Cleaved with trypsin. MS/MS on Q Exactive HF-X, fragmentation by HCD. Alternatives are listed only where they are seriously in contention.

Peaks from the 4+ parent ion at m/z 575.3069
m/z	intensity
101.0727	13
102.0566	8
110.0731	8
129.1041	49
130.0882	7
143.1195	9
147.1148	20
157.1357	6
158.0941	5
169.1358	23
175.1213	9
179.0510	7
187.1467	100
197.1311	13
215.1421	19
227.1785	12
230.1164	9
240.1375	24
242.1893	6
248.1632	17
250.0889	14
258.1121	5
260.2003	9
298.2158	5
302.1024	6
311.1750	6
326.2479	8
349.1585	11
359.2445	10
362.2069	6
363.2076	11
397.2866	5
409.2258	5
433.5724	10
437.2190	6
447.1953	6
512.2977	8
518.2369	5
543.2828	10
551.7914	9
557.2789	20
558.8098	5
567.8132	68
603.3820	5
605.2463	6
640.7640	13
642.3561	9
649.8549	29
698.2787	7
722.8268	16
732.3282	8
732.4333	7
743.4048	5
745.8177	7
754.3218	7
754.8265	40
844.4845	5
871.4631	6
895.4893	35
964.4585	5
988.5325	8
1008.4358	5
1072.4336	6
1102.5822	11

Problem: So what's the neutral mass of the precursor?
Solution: The neutral mass is 2297.198 Da, from (m/z − 1.00728) × 4.

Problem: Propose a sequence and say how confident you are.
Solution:
  LKDGEVTQEPVNGSNGYHIIK [0.99]

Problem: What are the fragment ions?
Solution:
m/z 101.0727: Imm-Q
m/z 102.0566: Imm-E
m/z 110.0731: Imm-H
m/z 129.1041: y1-H2O
m/z 130.0882: y1-NH3
m/z 147.1148: y1
m/z 187.1467: y3++
m/z 242.1893: b2
m/z 260.2003: y2
m/z 302.1024: int DGE
m/z 311.1750: y8+++
m/z 433.5724: y12+++
m/z 543.2828: b5
m/z 551.7914: y10++
m/z 642.3561: b6
m/z 649.8549: y12++
m/z 743.4048: b7
m/z 844.4845: y7
m/z 871.4631: b8
m/z 988.5325: y9
m/z 1102.5822: y10

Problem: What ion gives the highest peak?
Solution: The m/z 187.1467 peak is y3++, meaning the last 3 residues (IIK), charge 2+.

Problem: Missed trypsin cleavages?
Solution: 1 left uncut: after K2.